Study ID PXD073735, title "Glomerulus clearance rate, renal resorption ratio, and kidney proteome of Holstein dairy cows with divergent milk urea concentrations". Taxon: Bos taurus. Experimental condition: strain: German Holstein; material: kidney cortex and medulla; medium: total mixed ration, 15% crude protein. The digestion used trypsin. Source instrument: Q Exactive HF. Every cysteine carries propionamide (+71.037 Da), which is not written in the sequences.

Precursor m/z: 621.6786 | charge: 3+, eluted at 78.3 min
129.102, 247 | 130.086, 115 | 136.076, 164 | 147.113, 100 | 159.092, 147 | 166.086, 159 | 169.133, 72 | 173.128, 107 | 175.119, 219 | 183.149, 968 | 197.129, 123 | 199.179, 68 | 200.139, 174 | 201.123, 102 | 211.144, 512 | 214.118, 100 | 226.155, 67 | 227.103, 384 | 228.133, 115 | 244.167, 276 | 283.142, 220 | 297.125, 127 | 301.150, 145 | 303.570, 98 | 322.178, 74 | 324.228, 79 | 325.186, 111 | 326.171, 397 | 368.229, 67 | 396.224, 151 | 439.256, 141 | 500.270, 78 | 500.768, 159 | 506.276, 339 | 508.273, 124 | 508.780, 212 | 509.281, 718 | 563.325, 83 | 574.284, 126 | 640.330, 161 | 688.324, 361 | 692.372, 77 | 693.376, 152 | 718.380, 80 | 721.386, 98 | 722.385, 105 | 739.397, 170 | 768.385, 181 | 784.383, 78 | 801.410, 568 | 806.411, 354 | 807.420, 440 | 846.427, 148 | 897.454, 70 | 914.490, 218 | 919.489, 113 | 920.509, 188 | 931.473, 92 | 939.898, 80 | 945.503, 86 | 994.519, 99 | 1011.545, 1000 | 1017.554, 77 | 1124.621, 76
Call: VNSLPEVLPILNSNEPK, probability 99%
Modifications: none
Monoisotopic mass: 1862.0149 Da
Precursor error: -0.5 ppm
Explained intensity: 42%
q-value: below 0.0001
Protein: Integrin alpha-6 (ITGA6, E1BFQ6)
Protein's organism: Bos taurus
Order not fixed by the main ion series: V1-N2, L4-E6, S13-E15
What each peak is: y1-H2O (129.102), y1-NH3 (130.086), y1 (147.113), b2 (214.118), y2-H2O (226.155), y2 (244.167), b3-H2O (283.142), b3 (301.150), LPI internal (324.228), PEV internal (326.171), b4-H2O (396.224), LPEV internal (439.256), y9²⁺ (506.276), y5 (574.284), b6 (640.330), y6 (688.324), b7-H2O (721.386), b7 (739.397), y7-NH3 (784.383), y7 (801.410), y8 (914.490), y9-NH3 (994.519), y9 (1011.545), y10 (1124.621)